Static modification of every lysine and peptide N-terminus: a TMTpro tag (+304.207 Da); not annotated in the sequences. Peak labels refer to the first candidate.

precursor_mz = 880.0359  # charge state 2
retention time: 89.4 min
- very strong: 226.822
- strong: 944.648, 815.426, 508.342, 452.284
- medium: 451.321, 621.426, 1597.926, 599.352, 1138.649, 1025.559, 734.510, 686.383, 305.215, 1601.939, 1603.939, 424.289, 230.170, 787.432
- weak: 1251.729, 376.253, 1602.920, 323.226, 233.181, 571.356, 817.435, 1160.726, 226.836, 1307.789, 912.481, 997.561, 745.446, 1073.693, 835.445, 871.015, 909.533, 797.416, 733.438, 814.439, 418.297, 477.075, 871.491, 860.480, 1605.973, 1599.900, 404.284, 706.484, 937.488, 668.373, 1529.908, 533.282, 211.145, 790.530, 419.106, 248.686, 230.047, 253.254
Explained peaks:
- y1, 451.321
- y2, 508.342
- y3, 621.426
- y4, 734.510
- y6, 944.648
- y7, 1073.693
- y8, 1160.726
- y9, 1307.789
- b1, 452.284
- b2, 599.352
- b3, 686.383
- b4, 815.426
- b5, 912.481
- b6, 1025.559
- b7, 1138.649
- b8, 1251.729
- b3-H2O, 668.373
- b4-H2O, 797.416
- a1, 424.289
- a2, 571.356
- a4, 787.432
- internal PL, 211.145
- intact tag, 305.215
Putative peptide: FFSQ[Deamidated]PLLLGK - 0.99
PTMs: deamidation on Q4 | Chemical formula: C73[13C]14H137N13[15N]4O20 | Explained intensity: 58% | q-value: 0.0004

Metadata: Proteolysis was carried out with trypsin. Recorded on Orbitrap Fusion Lumos.